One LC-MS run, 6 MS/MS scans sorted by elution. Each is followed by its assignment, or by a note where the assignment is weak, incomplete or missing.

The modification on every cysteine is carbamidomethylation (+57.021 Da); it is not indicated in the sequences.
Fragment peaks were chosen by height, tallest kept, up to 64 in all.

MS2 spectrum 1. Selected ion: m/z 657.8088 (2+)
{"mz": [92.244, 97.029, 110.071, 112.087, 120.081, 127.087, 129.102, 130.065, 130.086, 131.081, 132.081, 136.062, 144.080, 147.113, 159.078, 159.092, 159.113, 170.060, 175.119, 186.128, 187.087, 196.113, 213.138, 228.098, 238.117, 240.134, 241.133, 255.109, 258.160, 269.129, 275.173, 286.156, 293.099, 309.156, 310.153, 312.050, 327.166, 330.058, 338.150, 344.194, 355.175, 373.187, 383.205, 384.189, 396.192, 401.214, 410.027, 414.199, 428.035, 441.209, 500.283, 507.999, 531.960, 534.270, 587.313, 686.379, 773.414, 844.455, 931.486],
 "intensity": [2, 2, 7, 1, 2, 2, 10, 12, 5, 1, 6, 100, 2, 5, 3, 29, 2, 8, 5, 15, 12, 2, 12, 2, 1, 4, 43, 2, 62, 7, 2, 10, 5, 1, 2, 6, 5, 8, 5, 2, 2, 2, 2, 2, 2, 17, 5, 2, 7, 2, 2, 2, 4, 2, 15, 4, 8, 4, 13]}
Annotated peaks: 258.16: a2 | 159.09: W immonium | 401.21: y4-H3PO4 | 587.31: y6-H3PO4 | 931.49: y10-H3PO4 | 129.10: y1-H2O | 286.16: b2 | 773.41: y8-H3PO4 | 130.09: y1-NH3 | 147.11: y1 | 686.38: y7-H3PO4 | 844.46: y9-H3PO4 | 500.28: y5-H3PO4 | 344.19: y3-H3PO4 | 373.19: b3 | 275.17: y2 | 355.18: b3-H2O
Best candidate: WVSASVSVGS(ph)QK
Conf.: secure
Not ruled out: nothing close
Calculated monoisotopic mass: 1313.6017 Da | Order not fixed by the main ion series: W1-V2, A4-S10

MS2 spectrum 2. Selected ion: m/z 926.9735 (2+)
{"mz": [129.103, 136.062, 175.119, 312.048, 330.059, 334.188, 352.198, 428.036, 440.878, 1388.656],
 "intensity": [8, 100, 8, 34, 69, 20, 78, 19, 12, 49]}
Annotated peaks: 352.20: b3 | 1388.66: y12 | 334.19: b3-H2O | 175.12: y1
Best candidate: ITHIPTGLVTQCQNDR
Conf.: uncertain
Not ruled out: nothing close

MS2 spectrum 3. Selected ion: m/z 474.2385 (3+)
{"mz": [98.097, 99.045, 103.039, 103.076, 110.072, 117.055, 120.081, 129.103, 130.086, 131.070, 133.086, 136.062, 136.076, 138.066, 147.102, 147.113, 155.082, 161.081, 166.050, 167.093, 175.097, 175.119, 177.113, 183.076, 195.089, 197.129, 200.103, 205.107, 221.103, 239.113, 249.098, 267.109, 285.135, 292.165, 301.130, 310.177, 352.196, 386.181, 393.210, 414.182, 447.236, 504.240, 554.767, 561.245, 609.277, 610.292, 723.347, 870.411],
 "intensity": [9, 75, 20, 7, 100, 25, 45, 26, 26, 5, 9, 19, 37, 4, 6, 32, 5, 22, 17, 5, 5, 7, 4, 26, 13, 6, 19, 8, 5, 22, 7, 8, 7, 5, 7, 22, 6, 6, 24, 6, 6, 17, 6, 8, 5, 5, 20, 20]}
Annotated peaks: 110.07: H immonium | 120.08: F immonium | 136.08: Y immonium | 147.11: y1 | 129.10: y1-H2O | 130.09: y1-NH3 | 183.08: b2-NH3 | 310.18: y2 | 239.11: internal-TH | 723.35: y5 | 870.41: y6 | 200.10: b2 | 504.24: y7++ | 267.11: internal-EH | 561.25: internal-HFFE | 285.14: internal-HF | 301.13: internal-HY | 249.10: internal-EH-H2O | 386.18: internal-THF | 554.77: y8++ | 447.24: y3 | 352.20: internal-ITH | 221.10: internal-TH-H2O | 292.17: y2-H2O
Best candidate: AQITHFFEHYK
Conf.: secure
Not ruled out: nothing close
Calculated monoisotopic mass: 1419.6935 Da | Order not fixed by the main ion series: A1-Q2, F7-E8

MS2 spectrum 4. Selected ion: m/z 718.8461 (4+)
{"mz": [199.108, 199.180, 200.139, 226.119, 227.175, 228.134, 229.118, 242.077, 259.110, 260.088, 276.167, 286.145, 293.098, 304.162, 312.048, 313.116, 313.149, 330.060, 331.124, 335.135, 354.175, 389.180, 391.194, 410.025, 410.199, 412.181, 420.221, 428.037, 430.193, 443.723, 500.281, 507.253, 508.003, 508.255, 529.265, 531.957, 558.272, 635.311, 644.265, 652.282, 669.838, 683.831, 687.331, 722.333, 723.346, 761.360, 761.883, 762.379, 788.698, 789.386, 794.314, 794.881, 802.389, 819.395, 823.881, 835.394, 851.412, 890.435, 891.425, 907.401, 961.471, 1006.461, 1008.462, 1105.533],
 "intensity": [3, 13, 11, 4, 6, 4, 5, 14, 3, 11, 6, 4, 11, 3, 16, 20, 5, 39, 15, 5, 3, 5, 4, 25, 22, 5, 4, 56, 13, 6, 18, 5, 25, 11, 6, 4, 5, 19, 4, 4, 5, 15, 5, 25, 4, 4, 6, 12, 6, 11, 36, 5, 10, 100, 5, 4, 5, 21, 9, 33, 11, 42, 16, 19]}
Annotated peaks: 819.40: y9 | 410.20: y9++ | 890.44: y10 | 635.31: y7 | 961.47: y11 | 313.15: internal-NPT | 507.25: y5 | 420.22: y4 | 761.36: y17-H2O++
Best candidate: GNPTVEAEVHLEGGFVGM(ox)AAAPSGASTGSR
Conf.: uncertain
Not ruled out: nothing close

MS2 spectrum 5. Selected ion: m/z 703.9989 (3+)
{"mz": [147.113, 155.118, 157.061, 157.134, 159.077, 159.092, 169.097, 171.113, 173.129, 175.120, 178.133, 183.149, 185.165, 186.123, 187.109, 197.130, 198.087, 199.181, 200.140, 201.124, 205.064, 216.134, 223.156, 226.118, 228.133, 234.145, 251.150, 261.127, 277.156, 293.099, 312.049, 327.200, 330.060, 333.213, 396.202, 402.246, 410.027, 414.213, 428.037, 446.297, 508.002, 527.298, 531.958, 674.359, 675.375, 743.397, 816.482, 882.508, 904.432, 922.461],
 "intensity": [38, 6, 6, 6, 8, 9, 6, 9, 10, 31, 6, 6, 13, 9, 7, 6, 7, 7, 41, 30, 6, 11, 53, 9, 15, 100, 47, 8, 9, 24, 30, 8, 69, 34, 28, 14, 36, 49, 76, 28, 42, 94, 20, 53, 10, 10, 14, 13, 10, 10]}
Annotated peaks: 234.15: y2 | 527.30: b4 | 674.36: b5 | 223.16: a2 | 414.21: b3 | 251.15: b2 | 147.11: y1 | 333.21: y3 | 201.12: internal-SL | 396.20: b3-H2O | 446.30: y4 | 816.48: y8-H3PO4 | 216.13: y2-H2O | 173.13: internal-SL-CO | 277.16: internal-IY | 159.08: internal-SA | 187.11: internal-VS | 169.10: internal-VS-H2O | 205.06: internal-GM(ox)
Best candidate: HIYLFCSAGM(ox)S(ph)TSLLVSK
Conf.: outside chance
Not ruled out: HIYLFCS(ph)AGM(ox)STSLLVSK - outside chance; HIYLFCSAGM(ox)ST(ph)SLLVSK - outside chance; HIYLFCSAGM(ox)STS(ph)LLVSK - outside chance
The doubt is over which residue is modified.

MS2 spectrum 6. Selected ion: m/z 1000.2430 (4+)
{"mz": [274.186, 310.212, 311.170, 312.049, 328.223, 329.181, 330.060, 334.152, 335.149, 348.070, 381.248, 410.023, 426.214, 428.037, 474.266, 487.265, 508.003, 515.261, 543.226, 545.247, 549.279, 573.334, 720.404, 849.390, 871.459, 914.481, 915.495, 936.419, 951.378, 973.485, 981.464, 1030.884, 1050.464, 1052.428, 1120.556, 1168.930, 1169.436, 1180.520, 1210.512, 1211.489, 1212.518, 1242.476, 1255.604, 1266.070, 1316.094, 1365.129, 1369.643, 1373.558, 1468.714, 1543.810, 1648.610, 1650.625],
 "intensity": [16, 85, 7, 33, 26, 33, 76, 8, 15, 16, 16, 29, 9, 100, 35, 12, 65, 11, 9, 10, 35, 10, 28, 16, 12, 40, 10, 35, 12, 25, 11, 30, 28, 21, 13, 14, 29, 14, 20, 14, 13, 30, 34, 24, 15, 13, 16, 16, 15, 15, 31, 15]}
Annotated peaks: 310.21: b3-H2O | 914.48: y8 | 474.27: y4 | 1255.60: y11 | 720.40: y6 | 328.22: b3 | 1266.07: y22++ | 1369.64: y12 | 381.25: b4-H2O | 1468.71: y13 | 1365.13: y24++ | 515.26: y9++ | 573.33: y5 | 311.17: internal-VNP
Best candidate: LLTAPVLYNGNLVVGDSEGYMHWVNPEDGHFVAQQK
Conf.: probable
Not ruled out: nothing close
Calculated monoisotopic mass: 3996.9469 Da | Order not fixed by the main ion series: L1-T3, A4-L12, G15-W23, P26-E27, G29-H30, A33-K36
Probably co-isolated: ASVAWFFEGCGHCDYCNSGNETLCR (3+), giving 329.18: b4 | 335.15: y2 | 549.28: y4 | 849.39: y7 | 936.42: y8 | 1050.46: y9 | 1212.52: b11 | 1373.56: y11 | 1648.61: y13

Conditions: Sample origin: Klebsiella pneumoniae. Recorded for this sample: extract: phosphopeptide enrichment. The digest was prepared with trypsin. Spectra were acquired on TripleTOF 5600.